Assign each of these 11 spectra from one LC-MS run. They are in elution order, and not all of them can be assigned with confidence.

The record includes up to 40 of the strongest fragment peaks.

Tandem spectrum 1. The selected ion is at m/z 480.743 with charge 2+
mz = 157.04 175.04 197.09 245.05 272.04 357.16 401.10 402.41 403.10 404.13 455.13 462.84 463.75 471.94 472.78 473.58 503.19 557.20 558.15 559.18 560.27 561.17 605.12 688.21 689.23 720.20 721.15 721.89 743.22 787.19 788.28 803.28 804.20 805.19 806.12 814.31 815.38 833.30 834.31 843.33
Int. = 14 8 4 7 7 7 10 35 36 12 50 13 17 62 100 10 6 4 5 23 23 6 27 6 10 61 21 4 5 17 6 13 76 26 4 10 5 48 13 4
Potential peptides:
1. GVDEGVNAAK via the M+1 peak	about even, 50%
2. GVDEGVN(+0.98)AAK	less likely, 5%
Precursor neutral mass: 959.471 Da (M+1 peak)
Peak identities (top candidate):
m/z 403.10: y4
m/z 559.18: y6
m/z 688.21: y7
m/z 803.28: y8
m/z 402.41: y8²⁺
m/z 157.04: b2
m/z 401.10: b4
m/z 557.20: b6
m/z 404.13: y4+i

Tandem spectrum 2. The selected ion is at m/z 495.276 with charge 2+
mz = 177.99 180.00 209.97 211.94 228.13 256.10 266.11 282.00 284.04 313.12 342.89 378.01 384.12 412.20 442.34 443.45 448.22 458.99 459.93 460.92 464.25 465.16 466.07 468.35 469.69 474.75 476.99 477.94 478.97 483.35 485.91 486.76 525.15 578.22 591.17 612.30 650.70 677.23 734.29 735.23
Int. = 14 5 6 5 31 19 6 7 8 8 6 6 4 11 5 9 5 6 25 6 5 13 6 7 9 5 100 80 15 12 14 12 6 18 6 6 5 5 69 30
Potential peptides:
1. (+57.02)-VVGVISAC(+57.02)K	more likely than not, 70%
Precursor neutral mass: 988.537 Da
Peak identities:
m/z 378.01: y3
m/z 465.16: y4
m/z 578.22: y5
m/z 677.23: y6
m/z 734.29: y7
m/z 256.10: b2
m/z 313.12: b3
m/z 412.20: b4
m/z 525.15: b5
m/z 612.30: b6
m/z 448.22: y4-NH3
m/z 228.13: a2
m/z 735.23: y7+i

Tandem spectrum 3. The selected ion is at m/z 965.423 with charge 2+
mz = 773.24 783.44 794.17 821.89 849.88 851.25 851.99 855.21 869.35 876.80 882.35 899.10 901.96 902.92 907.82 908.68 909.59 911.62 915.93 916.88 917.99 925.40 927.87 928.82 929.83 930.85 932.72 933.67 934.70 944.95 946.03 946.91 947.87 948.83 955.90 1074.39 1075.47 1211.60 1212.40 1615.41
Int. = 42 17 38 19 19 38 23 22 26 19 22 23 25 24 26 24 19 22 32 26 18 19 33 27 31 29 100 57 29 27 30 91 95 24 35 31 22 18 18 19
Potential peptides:
1. AGDEDETHGGSGEAIAAWR via the M+1 peak	about even, 50%
Precursor neutral mass: 1928.831 Da (M+1 peak)
Peak identities:
m/z 1074.39: y11
m/z 1211.60: y12
m/z 929.83: y18²⁺
m/z 855.21: b8
m/z 955.90: precursor-H2O²⁺
m/z 1075.47: y11+i

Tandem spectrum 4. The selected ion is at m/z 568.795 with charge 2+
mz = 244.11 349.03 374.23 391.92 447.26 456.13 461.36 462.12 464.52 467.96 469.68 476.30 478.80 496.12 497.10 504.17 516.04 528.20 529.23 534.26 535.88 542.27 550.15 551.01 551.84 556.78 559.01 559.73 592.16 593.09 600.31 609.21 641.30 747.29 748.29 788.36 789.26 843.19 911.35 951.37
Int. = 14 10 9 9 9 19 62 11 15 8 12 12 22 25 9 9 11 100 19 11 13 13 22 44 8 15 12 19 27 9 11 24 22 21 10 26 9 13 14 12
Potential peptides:
1. (+57.02)-AGYFLPQQR	more likely than not, 70%
Precursor neutral mass: 1135.575 Da
Peak identities:
m/z 528.20: y4
m/z 641.30: y5
m/z 788.36: y6
m/z 951.37: y7
m/z 476.30: y7²⁺
m/z 349.03: b3
m/z 496.12: b4
m/z 609.21: b5
m/z 559.73: precursor-H2O²⁺
m/z 497.10: b4+i
m/z 529.23: y4+i
m/z 789.26: y6+i

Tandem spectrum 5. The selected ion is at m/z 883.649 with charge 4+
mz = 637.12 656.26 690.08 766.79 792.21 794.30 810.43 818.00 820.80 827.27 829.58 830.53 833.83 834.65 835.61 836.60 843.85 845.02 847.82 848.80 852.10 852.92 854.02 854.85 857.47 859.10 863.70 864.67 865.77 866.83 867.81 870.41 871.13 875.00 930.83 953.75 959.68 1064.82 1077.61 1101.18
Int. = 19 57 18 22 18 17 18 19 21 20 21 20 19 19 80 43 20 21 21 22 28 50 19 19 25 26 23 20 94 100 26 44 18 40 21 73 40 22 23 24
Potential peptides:
1. YYYIPRN(+0.98)GEDAEEKEAVVEDDSAGSSPNAAAGR	about even, 55%
Precursor neutral mass: 3530.567 Da
Peak identities:
m/z 656.26: y7
m/z 835.61: y25³⁺
m/z 865.77: b14²⁺
m/z 1064.82: b18²⁺
m/z 959.68: b26³⁺

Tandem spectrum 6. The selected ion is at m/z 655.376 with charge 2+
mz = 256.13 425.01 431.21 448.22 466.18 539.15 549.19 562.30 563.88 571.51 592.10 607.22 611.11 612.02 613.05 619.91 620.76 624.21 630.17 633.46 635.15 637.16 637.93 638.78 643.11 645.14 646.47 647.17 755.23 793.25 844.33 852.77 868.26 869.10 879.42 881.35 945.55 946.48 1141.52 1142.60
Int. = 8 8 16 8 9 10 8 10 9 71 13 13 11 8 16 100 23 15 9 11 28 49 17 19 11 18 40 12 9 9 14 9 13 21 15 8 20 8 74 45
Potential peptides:
1. APPVTNSLVNLGK	almost certain, 99%
Modifications: none; Matched intensity: 54%; Precursor neutral mass: 1308.737 Da
Peak identities:
m/z 431.21: y4
m/z 643.11: y6
m/z 844.33: y8
m/z 945.55: y9
m/z 1141.52: y11
m/z 571.51: y11²⁺
m/z 619.91: y12²⁺
m/z 466.18: b5
m/z 879.42: b9
m/z 448.22: b5-H2O
m/z 562.30: b6-H2O or y11-H2O²⁺
m/z 646.47: precursor-H2O²⁺
m/z 946.48: y9+i
m/z 1142.60: y11+i

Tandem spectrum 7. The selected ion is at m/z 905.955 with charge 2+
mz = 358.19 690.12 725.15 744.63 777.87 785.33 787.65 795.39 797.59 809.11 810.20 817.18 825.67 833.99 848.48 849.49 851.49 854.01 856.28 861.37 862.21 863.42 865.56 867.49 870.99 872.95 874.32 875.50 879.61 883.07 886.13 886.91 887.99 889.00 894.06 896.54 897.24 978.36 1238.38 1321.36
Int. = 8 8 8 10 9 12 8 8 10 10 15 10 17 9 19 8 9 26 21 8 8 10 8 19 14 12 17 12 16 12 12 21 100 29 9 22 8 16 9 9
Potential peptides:
1. TMAYNTETINLSLNPK via the M+1 peak	about even, 50%
Precursor neutral mass: 1809.895 Da (M+1 peak)
Peak identities:
m/z 358.19: y3
m/z 785.33: y7
m/z 896.54: precursor-H2O²⁺

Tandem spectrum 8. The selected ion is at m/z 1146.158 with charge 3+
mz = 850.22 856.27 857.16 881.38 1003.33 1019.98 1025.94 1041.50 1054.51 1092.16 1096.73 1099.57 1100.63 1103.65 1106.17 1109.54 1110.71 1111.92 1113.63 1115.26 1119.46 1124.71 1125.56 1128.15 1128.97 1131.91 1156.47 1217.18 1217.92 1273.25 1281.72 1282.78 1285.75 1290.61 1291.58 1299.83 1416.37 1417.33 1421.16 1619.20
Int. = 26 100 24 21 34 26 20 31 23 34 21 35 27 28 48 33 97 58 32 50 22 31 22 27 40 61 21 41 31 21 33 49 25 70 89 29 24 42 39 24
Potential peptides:
1. RVEAPESAIEC(+57.02)EEVVEDTNM(+15.99)QFPYC(+57.02)C(+57.02)TR via the M+1 peak	about even, 60%
Precursor neutral mass: 3435.452 Da (M+1 peak)
Peak identities:
m/z 856.27: y6
m/z 1003.33: y7
m/z 850.22: b15²⁺
m/z 1217.18: b21²⁺
m/z 1290.61: b22²⁺
m/z 1054.51: a10
m/z 857.16: y6+i

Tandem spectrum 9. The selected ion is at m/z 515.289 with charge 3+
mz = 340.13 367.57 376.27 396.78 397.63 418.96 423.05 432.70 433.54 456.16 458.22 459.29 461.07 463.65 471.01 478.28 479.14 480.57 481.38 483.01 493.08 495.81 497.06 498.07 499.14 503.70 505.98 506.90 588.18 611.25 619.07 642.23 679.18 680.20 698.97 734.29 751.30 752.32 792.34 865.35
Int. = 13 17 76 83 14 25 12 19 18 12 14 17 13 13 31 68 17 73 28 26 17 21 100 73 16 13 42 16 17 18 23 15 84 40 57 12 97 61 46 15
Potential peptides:
1. HIEADIIYTNLIK via the M+1 peak	more likely than not, 80%
Precursor neutral mass: 1542.845 Da (M+1 peak)
Peak identities:
m/z 588.18: y5
m/z 751.30: y6
m/z 376.27: y6²⁺
m/z 432.70: y7²⁺
m/z 679.18: b6
m/z 340.13: b6²⁺
m/z 792.34: b7
m/z 396.78: b7²⁺
m/z 478.28: b8²⁺
m/z 642.23: b11²⁺
m/z 698.97: b12²⁺
m/z 680.20: b6+i
m/z 752.32: y6+i

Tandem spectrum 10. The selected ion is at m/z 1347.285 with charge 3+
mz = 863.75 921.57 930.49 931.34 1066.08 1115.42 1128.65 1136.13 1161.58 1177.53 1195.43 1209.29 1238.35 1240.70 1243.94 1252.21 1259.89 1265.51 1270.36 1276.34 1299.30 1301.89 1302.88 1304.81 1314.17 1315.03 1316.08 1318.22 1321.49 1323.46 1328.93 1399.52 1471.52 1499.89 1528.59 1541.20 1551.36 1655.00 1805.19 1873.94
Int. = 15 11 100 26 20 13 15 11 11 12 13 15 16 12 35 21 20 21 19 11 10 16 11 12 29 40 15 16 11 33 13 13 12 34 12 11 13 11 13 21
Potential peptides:
1. LGLGIDEDEPIQIEEASVGDVPPLEGEADDASRMEEVD via the M+1 peak	about even, 60%
Precursor neutral mass: 4038.833 Da (M+1 peak)
Peak identities:
m/z 930.49: y17²⁺
m/z 1066.08: y20²⁺
m/z 1115.42: y21²⁺
m/z 1323.46: y25²⁺
m/z 1243.94: b24²⁺
m/z 1315.03: y25-H2O²⁺ or y25-NH3²⁺

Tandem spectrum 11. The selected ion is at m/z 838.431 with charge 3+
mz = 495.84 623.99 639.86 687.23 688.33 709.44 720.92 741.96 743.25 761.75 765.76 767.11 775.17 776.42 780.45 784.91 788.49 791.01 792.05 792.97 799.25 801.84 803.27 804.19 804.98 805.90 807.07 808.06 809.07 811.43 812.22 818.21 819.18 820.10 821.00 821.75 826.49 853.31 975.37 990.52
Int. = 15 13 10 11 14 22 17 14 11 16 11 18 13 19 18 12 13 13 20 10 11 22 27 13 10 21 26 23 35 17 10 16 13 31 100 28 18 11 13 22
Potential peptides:
1. VVGFADGEC(+57.02)DPIDFPIAPAIAIPK via the M+1 peak	about even, 60%
Precursor neutral mass: 2512.271 Da (M+1 peak)
Peak identities:
m/z 709.44: y7
m/z 780.45: y8
m/z 990.52: y10
m/z 775.17: b8
m/z 688.33: b13²⁺
m/z 761.75: b14²⁺

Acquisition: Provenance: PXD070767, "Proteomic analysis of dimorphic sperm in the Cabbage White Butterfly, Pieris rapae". Sample: Pieris rapae rapae. Experimental condition: health: wild-caught adult male. Enzyme used for proteolysis: trypsin. MS2 spectra: CID, acquired on Orbitrap Fusion Lumos. MS2 resolution: low (0.5 m/z tolerance).